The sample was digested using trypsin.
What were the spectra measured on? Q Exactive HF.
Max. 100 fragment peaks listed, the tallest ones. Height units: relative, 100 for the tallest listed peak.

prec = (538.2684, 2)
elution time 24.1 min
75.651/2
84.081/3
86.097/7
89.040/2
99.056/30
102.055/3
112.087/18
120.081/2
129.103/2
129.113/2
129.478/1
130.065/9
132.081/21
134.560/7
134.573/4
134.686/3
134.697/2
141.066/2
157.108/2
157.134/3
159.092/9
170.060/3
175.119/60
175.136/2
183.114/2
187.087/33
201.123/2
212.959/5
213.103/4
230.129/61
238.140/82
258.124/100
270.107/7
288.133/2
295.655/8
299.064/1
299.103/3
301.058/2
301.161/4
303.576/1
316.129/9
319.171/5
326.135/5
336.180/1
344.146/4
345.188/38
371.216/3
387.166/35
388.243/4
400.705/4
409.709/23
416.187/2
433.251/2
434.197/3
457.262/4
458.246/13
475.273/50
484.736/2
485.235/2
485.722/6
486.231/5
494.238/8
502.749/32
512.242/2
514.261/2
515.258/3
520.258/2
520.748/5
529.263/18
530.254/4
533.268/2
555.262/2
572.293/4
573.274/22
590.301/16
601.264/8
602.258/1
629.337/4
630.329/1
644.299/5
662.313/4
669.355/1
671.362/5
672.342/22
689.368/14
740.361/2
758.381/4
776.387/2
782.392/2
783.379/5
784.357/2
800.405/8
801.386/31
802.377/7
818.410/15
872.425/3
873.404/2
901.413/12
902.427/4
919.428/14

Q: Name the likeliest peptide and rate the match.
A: AWEVDSGRR
ID confidence: high
Next best: none

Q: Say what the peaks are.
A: 175.119 y1; 388.243 y3; 475.273 y4; 238.140 y4(2+); 590.301 y5; 295.655 y5(2+); 689.368 y6; 345.188 y6(2+); 818.410 y7; 409.709 y7(2+); 502.749 y8(2+); 258.124 b2; 387.166 b3; 486.231 b4; 601.264 b5; 901.413 b8; 157.108 y1-H2O; 371.216 y3-NH3; 457.262 y4-H2O; 458.246 y4-NH3; 572.293 y5-H2O; 573.274 y5-NH3; 671.362 y6-H2O; 672.342 y6-NH3; 336.180 y6-H2O(2+); 800.405 y7-H2O; 801.386 y7-NH3; 400.705 y7-H2O(2+); 494.238 y8-NH3(2+); 230.129 a2; 529.263 precursor-H2O(2+); 288.133 internal-WE-CO; 301.161 internal-SGR; 316.129 internal-WE; 326.135 internal-EVD-H2O; 344.146 internal-EVD; 416.187 internal-DSGR; 102.055 imm E; 112.087 imm R-NH3; 129.113 imm R; 159.092 imm W

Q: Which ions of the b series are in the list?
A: b2, b3, b4, b5 and b8.

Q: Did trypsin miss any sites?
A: The peptide has 1, after R8.

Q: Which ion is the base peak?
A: m/z 258.124 is assigned as b2, that is, the first 2 residues (AW), charge 1+.

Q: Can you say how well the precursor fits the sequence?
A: The deviation from the calculated m/z of 538.2676 is +1.5 ppm.